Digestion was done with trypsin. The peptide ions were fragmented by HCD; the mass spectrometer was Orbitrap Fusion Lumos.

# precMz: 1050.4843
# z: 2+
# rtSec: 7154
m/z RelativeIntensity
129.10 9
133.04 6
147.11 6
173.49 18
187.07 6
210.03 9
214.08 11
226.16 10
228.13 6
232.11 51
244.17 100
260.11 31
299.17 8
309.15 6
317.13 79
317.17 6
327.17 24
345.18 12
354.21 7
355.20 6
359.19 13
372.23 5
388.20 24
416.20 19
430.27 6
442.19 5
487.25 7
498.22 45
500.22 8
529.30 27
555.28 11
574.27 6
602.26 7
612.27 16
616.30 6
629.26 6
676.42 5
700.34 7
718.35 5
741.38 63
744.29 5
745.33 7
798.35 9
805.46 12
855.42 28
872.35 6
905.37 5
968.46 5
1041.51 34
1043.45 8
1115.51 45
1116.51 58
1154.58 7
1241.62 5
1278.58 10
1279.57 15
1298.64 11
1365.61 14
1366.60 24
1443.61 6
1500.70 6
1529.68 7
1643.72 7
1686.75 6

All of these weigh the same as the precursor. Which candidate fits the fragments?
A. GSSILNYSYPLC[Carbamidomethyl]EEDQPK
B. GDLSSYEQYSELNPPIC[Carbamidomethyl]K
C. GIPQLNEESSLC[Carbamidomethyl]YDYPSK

GSSILNYSYPLC[Carbamidomethyl]EEDQPK, choice A. b and y ions that find a matching peak: 11 for A, 1 for B and 2 for C.

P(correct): 99%
Ions assigned: y1-H2O = 129.10 | immonium C(cam) = 133.04 | y1 = 147.11 | b3-H2O = 214.08 | y2-H2O = 226.16 | y2 = 244.17 | b4-H2O = 327.17 | b4 = 345.18 | y3-H2O = 354.21 | y3-NH3 = 355.20 | y3 = 372.23 | y4 = 487.25 | internal-PLC[Carbamidomethyl]E = 500.22 | b6-NH3 = 555.28 | y5 = 616.30 | internal-PLC[Carbamidomethyl]EE = 629.26 | b7-NH3 = 718.35 | internal-PLC[Carbamidomethyl]EED = 744.29 | y6 = 745.33 | y7 = 905.37 | y9 = 1115.51 | y9 iso1 = 1116.51 | y10 = 1278.58 | y11 = 1365.61
Further peaks fit a co-eluting peptide: C[Carbamidomethyl]VGVGESDGSIWNPDGIDPK (2+, m/z 1051.48): b2 = 260.11 | b3 = 317.13 | y3 = 359.19 | b4 = 416.20 | y5 = 529.30 | b6 = 602.26 | y7 = 741.38 | y8 = 855.42 | y9 = 1041.51 | y11 = 1241.62 | y12 = 1298.64 | y14 = 1500.70